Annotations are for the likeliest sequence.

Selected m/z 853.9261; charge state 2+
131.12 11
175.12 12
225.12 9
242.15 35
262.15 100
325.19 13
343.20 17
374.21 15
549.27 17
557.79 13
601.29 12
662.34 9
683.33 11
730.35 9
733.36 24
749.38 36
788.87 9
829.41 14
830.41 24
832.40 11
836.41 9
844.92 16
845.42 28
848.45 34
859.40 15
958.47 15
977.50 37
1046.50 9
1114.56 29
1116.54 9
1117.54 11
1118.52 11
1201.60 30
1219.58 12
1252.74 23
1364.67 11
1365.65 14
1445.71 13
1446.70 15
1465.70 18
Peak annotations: y1 at 175.12, b2-17 at 225.12, b2 at 242.15, y2 at 262.15, b3-18 at 325.19, b3 at 343.20, y5 at 549.27, y10^2 at 557.79, y11^2 at 601.29, y6 at 662.34, b6 at 730.35, y13^2 at 733.36, y7 at 749.38, y14-17^2 at 788.87, parent-18^2 at 844.92, parent-17^2 at 845.42, y8 at 848.45, b7 at 859.40, b8 at 958.47, y9 at 977.50, y10 at 1114.56, y11 at 1201.60, y12 at 1364.67, b13 at 1445.71, y13 at 1465.70
Suggested sequence: LQTYSHEVSLTADSR (confidence 99%)
Mods: none
Chemical formula: C72H115N21O27
Calculated mass: 1705.8271 Da
Explained intensity: 74%
Bond coverage: 11 of 14
Precursor neutral mass: 1705.838 Da
Residues the ladder does not order: L1-Q2, T11-D13

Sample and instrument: Organism(s): Homo sapiens. The peptide ions were fragmented by HCD.